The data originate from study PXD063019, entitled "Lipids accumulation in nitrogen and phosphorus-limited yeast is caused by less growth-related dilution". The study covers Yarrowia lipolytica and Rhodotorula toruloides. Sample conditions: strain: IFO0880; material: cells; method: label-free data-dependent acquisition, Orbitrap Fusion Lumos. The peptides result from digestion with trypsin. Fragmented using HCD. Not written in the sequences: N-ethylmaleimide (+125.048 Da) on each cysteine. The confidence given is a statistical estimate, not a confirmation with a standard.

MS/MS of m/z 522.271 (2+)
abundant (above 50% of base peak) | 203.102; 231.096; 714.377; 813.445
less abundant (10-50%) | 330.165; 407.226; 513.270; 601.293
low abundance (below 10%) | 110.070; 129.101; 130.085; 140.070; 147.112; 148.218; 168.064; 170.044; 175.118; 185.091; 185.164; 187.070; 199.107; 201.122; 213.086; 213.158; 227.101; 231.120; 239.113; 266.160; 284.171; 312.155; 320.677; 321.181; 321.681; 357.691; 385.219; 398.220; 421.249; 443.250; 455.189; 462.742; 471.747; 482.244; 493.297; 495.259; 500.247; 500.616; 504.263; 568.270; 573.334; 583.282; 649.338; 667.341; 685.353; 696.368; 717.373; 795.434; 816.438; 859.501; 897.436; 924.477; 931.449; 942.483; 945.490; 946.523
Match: TEVLTDTHK, near certain
Calculated monoisotopic mass: 1042.5295 Da
Matched intensity: 87%
Backbone bonds with an ion: 8 of 8
Peptide ends: one end was not made by the enzyme
Stretches of unproven order: none
Annotation:
  231.096 b2
  813.445 y7
  714.377 y6
  203.102 a2
  601.293 y5
  330.165 b3
  407.226 y7++
  513.270 prec-H2O++
  385.219 y3
  462.742 y8-H2O++
  500.247 y4
  795.434 y7-H2O
  284.171 y2
  696.368 y6-H2O
  471.747 y8++
  942.483 y8
  583.282 y5-H2O
  185.164 int. VL-CO
  147.112 y1
  213.158 int. VL
  398.220 y7-H2O++
  110.070 imm H
  443.250 b4
  213.086 b2-H2O
  357.691 y6++
  266.160 y2-H2O
  129.101 y1-H2O
  312.155 b3-H2O
  130.085 y1-NH3
  239.113 int. TH
  455.189 int. TDTH
  897.436 b8
  924.477 y8-H2O